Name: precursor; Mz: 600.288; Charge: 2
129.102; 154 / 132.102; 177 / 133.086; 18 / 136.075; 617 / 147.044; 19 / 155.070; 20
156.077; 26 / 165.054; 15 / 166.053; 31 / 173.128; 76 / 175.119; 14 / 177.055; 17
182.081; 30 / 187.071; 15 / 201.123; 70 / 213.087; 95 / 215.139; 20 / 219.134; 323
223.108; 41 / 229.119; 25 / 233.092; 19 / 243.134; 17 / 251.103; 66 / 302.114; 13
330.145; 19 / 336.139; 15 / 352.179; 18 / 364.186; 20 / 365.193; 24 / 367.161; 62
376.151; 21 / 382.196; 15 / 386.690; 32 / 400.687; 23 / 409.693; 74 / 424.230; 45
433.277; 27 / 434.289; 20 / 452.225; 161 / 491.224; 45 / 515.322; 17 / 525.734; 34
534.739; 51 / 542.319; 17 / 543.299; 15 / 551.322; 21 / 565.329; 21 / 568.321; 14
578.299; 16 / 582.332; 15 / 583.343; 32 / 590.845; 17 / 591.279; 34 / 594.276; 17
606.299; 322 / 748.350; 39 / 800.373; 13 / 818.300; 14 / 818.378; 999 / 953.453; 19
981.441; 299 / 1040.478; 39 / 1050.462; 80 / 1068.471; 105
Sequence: (-17.03)-QPRSPGPDYSL
Estimated probability: 99%
PTMs: cyclisation to pyroglutamate on the N-terminus
Intensity explained: 83%
Bonds covered: 7 of 10
Protein match: Zinc finger protein Gfi-1 (GFI1, Q99684)
Location: 17-27
Taxon: Homo sapiens
Observed mass: 1198.561 Da
Assigned peaks: y_1 = 132.10, y_2 = 219.13, y_3 = 382.20, y_5 = 594.28, y_7 = 748.35, b_3 = 365.19, b_4 = 452.23, b_6 = 606.30, b_7 2+ = 352.18, b_8 = 818.38, b_8 2+ = 409.69, b_9 = 981.44, b_9 2+ = 491.22, b_10 = 1068.47, b_10 2+ = 534.74, y_2-H2O = 201.12, y_3-H2O = 364.19, b_8-H2O = 800.37, b_8-H2O 2+ = 400.69, b_10-H2O = 1050.46, b_10-H2O 2+ = 525.73, a_4 = 424.23, a_9 = 953.45, a_10 = 1040.48, precursor-H2O 2+ = 591.28, internal PD = 213.09, internal YS-CO = 223.11, internal YS-H2O = 233.09, internal YS = 251.10, internal PGPD = 367.16, internal PDY = 376.15, imm. Y = 136.08

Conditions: Species of origin: Homo sapiens. Sample conditions: strain: LP-1; material: cell line MHC class I immunopeptides; extract: 35% acetonitrile C18 elution. The analysis was done without digesting the sample with a protease. How were the spectra acquired? On Q Exactive, using HCD.